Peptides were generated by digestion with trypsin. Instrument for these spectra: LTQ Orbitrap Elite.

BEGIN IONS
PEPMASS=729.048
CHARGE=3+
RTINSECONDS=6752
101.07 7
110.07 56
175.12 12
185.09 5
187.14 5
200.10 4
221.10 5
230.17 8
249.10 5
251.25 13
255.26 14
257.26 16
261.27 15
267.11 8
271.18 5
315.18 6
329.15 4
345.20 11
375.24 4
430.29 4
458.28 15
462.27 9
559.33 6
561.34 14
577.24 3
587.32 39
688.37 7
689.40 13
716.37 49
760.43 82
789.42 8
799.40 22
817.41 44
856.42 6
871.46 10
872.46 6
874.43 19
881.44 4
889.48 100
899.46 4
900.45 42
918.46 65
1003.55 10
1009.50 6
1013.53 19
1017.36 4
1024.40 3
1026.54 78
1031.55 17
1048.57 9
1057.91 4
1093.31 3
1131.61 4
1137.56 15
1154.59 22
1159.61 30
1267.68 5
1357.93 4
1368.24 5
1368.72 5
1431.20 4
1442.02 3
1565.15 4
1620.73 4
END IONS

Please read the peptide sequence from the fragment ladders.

A neutral mass of 2184.122 Da follows from the precursor at m/z 729.048 with charge 3+.

y series, read from the C-terminus, beginning at water plus a proton (19.018):
y1 175.12: +156.10 = R
y3 375.24: +200.12 = possibly L/I + S, or T + V (order not shown)
y4 462.27: +87.03 = S
y5 561.34: +99.07 = V
y6 689.40: +128.06 = Q
y7 760.43: +71.03 = A
y8 889.48: +129.05 = E
y9 1026.54: +137.06 = H
y10 1154.59: +128.05 = Q
y11 1267.68: +113.09 = L/I
y12 1368.72: +101.04 = T
Final y -> MH+: 816.41 = a gap (residues unknown)

b-ion ladder, read starting at the N-terminus, from a single proton (1.007):
b1 345.20: +344.19 = D with the terminal +229.16
b2 458.28: +113.08 = L/I
b3 587.32: +129.04 = E
b4 716.37: +129.05 = E
b5 817.41: +101.04 = T
b6 918.46: +101.05 = T
b7 1031.55: +113.09 = L/I
b8 1159.61: +128.06 = Q

Result: (tmt)-DLEETTLQHEAQVS<200.12>R, incomplete where a mass is shown. L is written for L/I.

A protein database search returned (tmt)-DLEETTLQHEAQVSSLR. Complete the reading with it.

Gap 200.12 -> SL (200.116)
Calculated mass 2184.123 Da; observed 2184.122 Da.

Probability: 99%
Matched peaks:
y1+: 175.12
y3+: 375.24
y4+: 462.27
y5+: 561.34
y6+: 689.40
y7+: 760.43
y8+: 889.48
y9+: 1026.54
y10+: 1154.59
y11+: 1267.68
y12+: 1368.72
b1+: 345.20
b2+: 458.28
b3+: 587.32
b4+: 716.37
b5+: 817.41
b6+: 918.46
b7+: 1031.55
b8+: 1159.61
y2-NH3+: 271.18
y8-H2O+: 871.46
y8-NH3+: 872.46
y9-NH3+: 1009.50
y10-NH3+: 1137.56
b5-H2O+: 799.40
b6-H2O+: 900.45
b7-H2O+: 1013.53
a2+: 430.29
a3+: 559.33
a4+: 688.37
a5+: 789.42
a7+: 1003.55
a8+: 1131.61
internal AQ: 200.10
internal HE-H2O: 249.10
internal HE: 267.11
internal EAQ: 329.15
immonium Q: 101.07
immonium H: 110.07
tag ion: 230.17